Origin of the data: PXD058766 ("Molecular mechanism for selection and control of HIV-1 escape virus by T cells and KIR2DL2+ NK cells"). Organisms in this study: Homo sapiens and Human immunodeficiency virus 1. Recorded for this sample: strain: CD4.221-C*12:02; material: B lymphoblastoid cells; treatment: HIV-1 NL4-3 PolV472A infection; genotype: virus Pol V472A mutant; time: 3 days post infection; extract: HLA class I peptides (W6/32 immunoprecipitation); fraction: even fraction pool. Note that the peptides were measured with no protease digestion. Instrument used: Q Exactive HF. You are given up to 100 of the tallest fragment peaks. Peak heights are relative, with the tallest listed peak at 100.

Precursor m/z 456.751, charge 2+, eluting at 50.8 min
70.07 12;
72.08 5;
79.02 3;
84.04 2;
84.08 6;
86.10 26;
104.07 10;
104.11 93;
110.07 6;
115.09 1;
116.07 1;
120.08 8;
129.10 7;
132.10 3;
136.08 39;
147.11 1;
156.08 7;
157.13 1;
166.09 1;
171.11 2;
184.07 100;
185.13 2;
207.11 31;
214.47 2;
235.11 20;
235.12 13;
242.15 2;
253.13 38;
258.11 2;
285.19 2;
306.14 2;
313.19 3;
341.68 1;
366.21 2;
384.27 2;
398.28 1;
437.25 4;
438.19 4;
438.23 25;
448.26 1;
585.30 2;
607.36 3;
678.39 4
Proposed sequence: YAAGLALPH (prob. 0.99)
Mods: none
Elemental formula: C43H65N11O11
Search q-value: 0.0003
From protein: GPI-anchor transamidase component GPAA1 (GPAA1, O43292)
Taxon: Homo sapiens
Neutral mass: 911.487 Da
Ion assignments: P immonium = 70.07; L/I immonium = 86.10; H immonium = 110.07; Y immonium = 136.08; y1 = 156.08; a2 = 207.11; b2 = 235.11; y2-H2O = 235.12; int(AGL) = 242.15; y2 = 253.13; b3 = 306.14; int(AAGL) = 313.19; y3 = 366.21; y4 = 437.25; y6 = 607.36; y7 = 678.39